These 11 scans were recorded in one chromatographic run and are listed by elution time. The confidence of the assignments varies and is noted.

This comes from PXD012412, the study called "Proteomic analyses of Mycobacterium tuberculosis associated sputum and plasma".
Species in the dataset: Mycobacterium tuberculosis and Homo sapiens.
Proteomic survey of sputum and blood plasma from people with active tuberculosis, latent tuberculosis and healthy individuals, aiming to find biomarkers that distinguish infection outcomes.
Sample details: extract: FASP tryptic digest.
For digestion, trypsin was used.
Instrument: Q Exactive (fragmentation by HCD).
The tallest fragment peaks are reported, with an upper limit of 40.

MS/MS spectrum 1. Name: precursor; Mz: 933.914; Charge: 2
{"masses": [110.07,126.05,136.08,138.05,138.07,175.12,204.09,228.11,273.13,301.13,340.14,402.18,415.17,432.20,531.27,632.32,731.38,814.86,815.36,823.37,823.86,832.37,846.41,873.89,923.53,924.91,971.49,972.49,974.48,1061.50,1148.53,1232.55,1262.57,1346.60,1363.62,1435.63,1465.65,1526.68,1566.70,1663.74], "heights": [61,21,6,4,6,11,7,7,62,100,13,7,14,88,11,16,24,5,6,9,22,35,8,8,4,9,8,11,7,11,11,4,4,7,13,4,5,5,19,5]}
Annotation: b2 = 301.13, y3 = 432.20, a2 = 273.13, imm. H = 110.07, y6 = 731.38, y12 = 1566.70, y5 = 632.32, y3-NH3 = 415.17, y4 = 531.27, y10 = 1148.53, y9 = 1061.50, y1 = 175.12, precursor-H2O++ = 924.91, y7 = 846.41, y8 = 974.48, b3 = 402.18, imm. Y = 136.08, y11 = 1465.65, b11 = 1435.63
Call: HYTN(+203.08)SSQDVTVPC(+57.02)R (confidence 85%)
Calculated monoisotopic mass: 1865.8214 Da; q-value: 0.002; Stretches of unproven order: H1-Y2, P12-C13

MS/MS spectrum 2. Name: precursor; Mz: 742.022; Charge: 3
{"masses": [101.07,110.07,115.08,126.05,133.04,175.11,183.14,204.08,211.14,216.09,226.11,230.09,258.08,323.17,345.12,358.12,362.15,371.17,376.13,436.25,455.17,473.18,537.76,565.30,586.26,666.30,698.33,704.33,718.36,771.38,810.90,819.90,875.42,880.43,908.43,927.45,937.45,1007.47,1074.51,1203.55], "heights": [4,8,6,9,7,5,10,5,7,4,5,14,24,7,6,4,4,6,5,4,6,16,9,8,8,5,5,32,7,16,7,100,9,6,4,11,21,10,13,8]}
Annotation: y13++ = 819.90, y17+++ = 704.33, y7 = 937.45, y12++ = 771.38, internal PC(+57.02)SQ = 473.18, y8 = 1074.51, y15++ = 927.45, y16++ = 1007.47, y14-NH3++ = 875.42, y8++ = 537.76, y9 = 1203.55, b5 = 586.26, internal PPQIE = 565.30, internal QPP = 323.17, y13-H2O++ = 810.90, internal PC(+57.02)S = 345.12, b3 = 371.17, y6 = 880.43, internal C(+57.02)SQ = 376.13, y4 = 666.30, internal C(+57.02)SQ-H2O = 358.12, b8 = 908.43
Call: IPC(+57.02)SQPPQIEHGTIN(+203.08)SSR (confidence 65%); else IPC(+57.02)SQPPQIEHGTINSS(+203.08)R (confidence 10%); else IPC(+57.02)SQPPQIEHGTINS(+203.08)SR (confidence 10%)
Organism: Homo sapiens

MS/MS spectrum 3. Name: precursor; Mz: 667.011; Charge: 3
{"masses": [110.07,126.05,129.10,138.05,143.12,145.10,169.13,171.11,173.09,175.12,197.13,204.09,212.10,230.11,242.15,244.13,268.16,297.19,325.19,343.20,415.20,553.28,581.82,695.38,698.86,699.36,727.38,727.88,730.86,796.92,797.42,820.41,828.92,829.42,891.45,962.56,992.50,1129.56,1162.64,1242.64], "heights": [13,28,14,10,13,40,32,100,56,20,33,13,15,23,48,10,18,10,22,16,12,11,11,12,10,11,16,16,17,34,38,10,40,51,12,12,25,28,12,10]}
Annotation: b2 = 171.11, internal AT = 173.09, y13++ isotope = 829.42, b3 = 242.15, internal AT-CO = 145.10, y13++ = 828.92, y13-CH4SO++ isotope = 797.42, y13-CH4SO++ = 796.92, internal PV = 197.13, internal PV-CO = 169.13, y8 = 1129.56, y7 = 992.50, internal GAT = 230.11, b4-H2O = 325.19, y1 = 175.12, internal PVA = 268.16, y11++ = 730.86, b4 = 343.20, internal GAT-H2O = 212.10, a2 = 143.12, imm. H = 110.07, internal PVAM(+15.99) = 415.20, y6 = 891.45, y11-CH4SO++ isotope = 699.36, y9 = 1242.64, y11-CH4SO++ = 698.86
Call: LGATPVAM(+15.99)LHTN(+203.08)NATLR (confidence 45%); else LGATPVAM(+15.99)LHTNN(+203.08)ATLR (confidence 40%)
Organism: Homo sapiens

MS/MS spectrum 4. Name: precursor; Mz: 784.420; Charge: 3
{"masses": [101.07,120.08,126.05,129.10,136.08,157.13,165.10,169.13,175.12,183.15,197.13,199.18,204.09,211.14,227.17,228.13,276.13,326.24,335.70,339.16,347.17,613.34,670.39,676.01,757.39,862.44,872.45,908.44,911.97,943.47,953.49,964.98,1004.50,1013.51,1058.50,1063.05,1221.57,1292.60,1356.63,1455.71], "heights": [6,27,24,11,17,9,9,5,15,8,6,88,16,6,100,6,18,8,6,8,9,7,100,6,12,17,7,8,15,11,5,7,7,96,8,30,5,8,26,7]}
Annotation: b2 = 227.17, y6 = 670.39, y16++ = 1013.51, a2 = 199.18, y17++ = 1063.05, y1 = 175.12, internal PL-CO = 183.15, b3 = 326.24, y14++ = 908.44, y16-H2O++ = 1004.50, y8 = 872.45, y15++ = 964.98, y4-NH3++ = 228.13, y16+++ = 676.01, y6++ = 335.70, internal PL = 211.14, internal VP = 197.13, internal VP-CO = 169.13
Call: IIVPLN(+203.08)NRENISDPTSPLR (confidence 15%); else IIVPLNN(+203.08)RENISDPTSPLR (confidence 10%); else IIVPLNNREN(+203.08)ISDPTSPLR (confidence 10%)

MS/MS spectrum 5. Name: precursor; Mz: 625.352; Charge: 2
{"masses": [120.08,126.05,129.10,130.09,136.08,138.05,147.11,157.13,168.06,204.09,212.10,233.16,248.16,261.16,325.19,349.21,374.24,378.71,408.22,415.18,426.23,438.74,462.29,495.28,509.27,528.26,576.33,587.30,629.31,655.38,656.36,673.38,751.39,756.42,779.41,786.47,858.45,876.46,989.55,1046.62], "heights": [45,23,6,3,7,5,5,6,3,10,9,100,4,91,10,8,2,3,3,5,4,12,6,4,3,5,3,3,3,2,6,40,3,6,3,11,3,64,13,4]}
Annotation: a2 = 233.16, b2 = 261.16, y6 = 876.46, imm. F = 120.08, y7 = 989.55, y6++ = 438.74, y3 = 349.21, y1-H2O = 129.10, y4 = 462.29, internal PN(+203.08) = 415.18, internal IPN(+203.08) = 528.26, y1 = 147.11, y2 = 248.16, y7++ = 495.28, y6-H2O = 858.45, internal PN(+203.08)IT = 629.31, y1-NH3 = 130.09, y5 = 779.41, b3 = 374.24
Call: LFIPN(+203.08)ITTK (confidence 90%)
Calculated monoisotopic mass: 1248.6966 Da; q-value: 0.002; Organism: Homo sapiens; Stretches of unproven order: L1-F2

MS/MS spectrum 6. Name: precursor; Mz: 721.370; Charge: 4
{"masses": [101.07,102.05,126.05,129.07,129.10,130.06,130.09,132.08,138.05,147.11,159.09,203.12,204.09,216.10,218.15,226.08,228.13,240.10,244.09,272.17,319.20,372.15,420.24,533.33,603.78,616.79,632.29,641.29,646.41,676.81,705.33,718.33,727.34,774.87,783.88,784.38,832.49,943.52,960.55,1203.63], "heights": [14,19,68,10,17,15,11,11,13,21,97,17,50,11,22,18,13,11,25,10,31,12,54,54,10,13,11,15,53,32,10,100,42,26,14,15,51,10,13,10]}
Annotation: b12-H2O++ = 718.33, imm. W = 159.09, y5 = 533.33, y4 = 420.24, y6 = 646.41, y7 = 832.49, b12++ = 727.34, b11++ = 676.81, y3 = 319.20, b13-H2O++ = 774.87, internal NE = 244.09, y2 = 218.15, y1 = 147.11, imm. E = 102.05, internal NE-H2O = 226.08, a2 = 203.12, y1-H2O = 129.10, b13++ isotope = 784.38, b10++ = 641.29, b13++ = 783.88, imm. Q = 101.07, y8 = 960.55, internal IN = 228.13, internal NEQ = 372.15, internal NE-CO = 216.10, y1-NH3 = 130.09, b10-H2O++ = 632.29, internal GA = 129.07, y10 = 1203.63, internal HHN(+203.08)L = 705.33, b9-H2O++ = 603.78, y8-NH3 = 943.52
Call: MVSHHN(+203.08)LTTGATLINEQWLLTTAK (confidence 55%); else MVS(+203.08)HHNLTTGATLINEQWLLTTAK (confidence 10%); else MVSHHNLTT(+203.08)GATLINEQWLLTTAK (confidence 10%); else MVSHHNLT(+203.08)TGATLINEQWLLTTAK (confidence 10%)

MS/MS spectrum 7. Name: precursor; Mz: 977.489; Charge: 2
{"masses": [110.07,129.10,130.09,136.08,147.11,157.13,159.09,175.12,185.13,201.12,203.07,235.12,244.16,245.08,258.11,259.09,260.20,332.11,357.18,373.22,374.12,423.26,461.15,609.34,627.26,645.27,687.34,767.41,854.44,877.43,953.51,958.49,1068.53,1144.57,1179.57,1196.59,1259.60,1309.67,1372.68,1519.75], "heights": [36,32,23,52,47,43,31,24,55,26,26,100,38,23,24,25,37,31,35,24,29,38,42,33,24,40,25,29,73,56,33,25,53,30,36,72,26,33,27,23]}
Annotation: y8-NH3 = 854.44, y15++ = 877.43, imm. H = 110.07, imm. W = 159.09, y10 = 1144.57, y12 = 1372.68, y11 = 1259.60, b2 = 201.12, y9 = 958.49, y1 = 175.12, y3 = 373.22, internal GEA = 258.11, y13 = 1519.75
Call: TVPHFLDWSGEALQPTR (confidence 99%)
Calculated monoisotopic mass: 1952.9745 Da; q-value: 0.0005; Organism: Homo sapiens; Stretches of unproven order: T1-V2, P3-H4, S9-Q14, P15-T16

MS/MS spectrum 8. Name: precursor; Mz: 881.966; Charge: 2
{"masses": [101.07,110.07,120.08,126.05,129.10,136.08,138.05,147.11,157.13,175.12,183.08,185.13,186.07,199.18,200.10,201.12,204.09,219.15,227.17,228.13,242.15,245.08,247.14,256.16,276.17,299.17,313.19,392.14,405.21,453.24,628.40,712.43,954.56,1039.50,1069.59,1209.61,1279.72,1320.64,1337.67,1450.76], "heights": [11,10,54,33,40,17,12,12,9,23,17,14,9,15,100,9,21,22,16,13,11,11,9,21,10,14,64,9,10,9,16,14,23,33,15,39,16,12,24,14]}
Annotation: b2 = 200.10, b3 = 313.19, imm. F = 120.08, y9 = 1209.61, y7 = 1039.50, y10 = 1337.67, y1 = 175.12, b2-NH3 = 183.08, internal LL = 227.17, internal LL-CO = 199.18, internal LQG = 299.17, y11 = 1450.76, internal GLG = 228.13, y10-NH3 = 1320.64, imm. Q = 101.07, internal QL = 242.15, y3 = 405.21
Call: AQLLQGLGFN(+203.08)LTER (confidence 85%)
Calculated monoisotopic mass: 1761.9261 Da; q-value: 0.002; Organism: Homo sapiens; Stretches of unproven order: A1-Q2, G6-L7, G8-L11, T12-E13

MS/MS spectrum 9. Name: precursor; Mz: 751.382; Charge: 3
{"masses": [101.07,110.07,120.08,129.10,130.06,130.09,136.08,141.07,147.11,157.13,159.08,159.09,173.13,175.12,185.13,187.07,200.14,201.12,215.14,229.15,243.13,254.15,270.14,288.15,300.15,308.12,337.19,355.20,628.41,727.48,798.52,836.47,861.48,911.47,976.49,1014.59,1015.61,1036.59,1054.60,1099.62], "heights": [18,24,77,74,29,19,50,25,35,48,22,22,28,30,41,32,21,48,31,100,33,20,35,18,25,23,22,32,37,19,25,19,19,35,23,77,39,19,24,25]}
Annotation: y1-H2O = 129.10, y15++ = 911.47, y1 = 147.11, b2 = 187.07, b3 = 300.15, a2 = 159.08, y1-NH3 = 130.09, imm. Q = 101.07
Call: ADLEAQVESLKEELM(+15.99)C(+57.02)LKK as its M+2 isotope (confidence 60%)

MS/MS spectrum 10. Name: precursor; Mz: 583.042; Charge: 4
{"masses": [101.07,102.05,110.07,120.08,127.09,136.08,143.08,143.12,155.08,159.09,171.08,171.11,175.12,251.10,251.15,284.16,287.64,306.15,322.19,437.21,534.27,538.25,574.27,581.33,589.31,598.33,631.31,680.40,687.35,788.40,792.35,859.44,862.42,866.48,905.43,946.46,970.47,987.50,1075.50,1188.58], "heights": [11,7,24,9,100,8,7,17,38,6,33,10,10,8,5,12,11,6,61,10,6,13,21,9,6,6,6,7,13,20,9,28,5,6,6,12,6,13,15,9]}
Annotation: a2 = 127.09, y2 = 322.19, b2 = 155.08, internal P(+15.99)G = 171.08, y7 = 859.44, imm. H = 110.07, y4 = 574.27, y6 = 788.40, internal GL-CO = 143.12, y5 = 687.35, y8 = 987.50, internal P(+15.99)GL = 284.16, y16++ = 946.46, y4++ = 287.64, imm. Q = 101.07, internal GL = 171.11, y3 = 437.21, y1 = 175.12, imm. F = 120.08, imm. E = 102.05, internal P(+15.99)G-CO = 143.08, y16+++ = 631.31, y8-NH3 = 970.47, internal PAH = 306.15, internal P(+15.99)GLPAH = 589.31, internal PAHLD = 534.27, y14++ = 862.42, internal HL = 251.15
Call: GPP(+15.99)GLPAHLDEELQATLHDFR (confidence 65%); else GP(+15.99)PGLPAHLDEELQATLHDFR (confidence 5%)

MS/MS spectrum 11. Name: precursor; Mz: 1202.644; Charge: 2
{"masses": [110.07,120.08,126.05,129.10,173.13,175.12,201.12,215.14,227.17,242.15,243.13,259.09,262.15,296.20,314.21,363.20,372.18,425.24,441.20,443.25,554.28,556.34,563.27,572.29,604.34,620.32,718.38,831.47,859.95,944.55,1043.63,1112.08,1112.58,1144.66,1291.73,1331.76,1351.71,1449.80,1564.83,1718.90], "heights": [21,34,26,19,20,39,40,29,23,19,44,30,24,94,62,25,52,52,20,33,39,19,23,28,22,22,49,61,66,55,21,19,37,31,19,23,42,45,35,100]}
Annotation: y16 = 1718.90, b3-H2O = 296.20, y16++ = 859.95, b3 = 314.21, y7 = 831.47, y8 = 944.55, internal LEE = 372.18, y6 = 718.38, y13 = 1449.80, internal LE = 243.13, b2 = 201.12, y1 = 175.12, y14 = 1564.83, imm. F = 120.08, internal SLLE = 443.25, y10 = 1144.66, internal EE = 259.09, internal LT = 215.14, y3 = 363.20, y2 = 262.15, internal LL = 227.17, y5 = 604.34, y9 = 1043.63, a2 = 173.13, y11 = 1291.73, internal QL = 242.15
Call: LSLLEEPGN(+0.98)GTFTVILNQLTSR as its M+1 isotope (confidence 90%)
Calculated monoisotopic mass: 2402.2693 Da; Organism: Homo sapiens; Stretches of unproven order: L1-S2, L4-E6, P7-G8, G10-T11, Q18-L19